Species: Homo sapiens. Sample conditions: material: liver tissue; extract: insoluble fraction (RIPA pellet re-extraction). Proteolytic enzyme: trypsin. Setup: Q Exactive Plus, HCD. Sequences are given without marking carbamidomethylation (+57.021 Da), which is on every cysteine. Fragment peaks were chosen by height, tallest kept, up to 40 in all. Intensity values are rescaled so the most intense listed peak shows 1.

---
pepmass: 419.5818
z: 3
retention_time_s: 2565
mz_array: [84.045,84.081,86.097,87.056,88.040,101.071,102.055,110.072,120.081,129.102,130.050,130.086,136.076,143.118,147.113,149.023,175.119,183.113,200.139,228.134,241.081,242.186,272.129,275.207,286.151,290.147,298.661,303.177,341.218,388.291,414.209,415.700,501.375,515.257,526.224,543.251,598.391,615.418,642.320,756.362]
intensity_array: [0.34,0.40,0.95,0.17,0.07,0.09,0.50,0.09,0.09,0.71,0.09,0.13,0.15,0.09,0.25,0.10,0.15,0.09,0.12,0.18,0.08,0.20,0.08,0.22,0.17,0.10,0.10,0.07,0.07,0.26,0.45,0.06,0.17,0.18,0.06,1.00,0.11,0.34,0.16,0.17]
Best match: REQEVNILKK 99%
PTMs: none
Formula: C54H97N17O17
Calculated mass: 1255.7248 Da
Precursor mass error: -1.0 ppm
Source protein: Myosin-9 (MYH9, P35579)
Residues: 1165-1174
Organism: Homo sapiens
Measured neutral mass: 1255.724 Da
Peak labels: 147.11 y1, 275.21 y2, 388.29 y3, 501.38 y4, 615.42 y5, 286.15 b2, 414.21 b3, 543.25 b4, 272.13 b4^2, 642.32 b5, 756.36 b6, 129.10 y1-18, 130.09 y1-17, 598.39 y5-17, 526.22 b4-17, 515.26 a4, 200.14 int(NI-28), 228.13 int(NI), 242.19 int(LK), 341.22 int(NIL), 84.05 Imm-E-18, 84.08 Imm-K-17, 86.10 Imm-L/I, 87.06 Imm-N, 101.07 Imm-Q, 102.06 Imm-E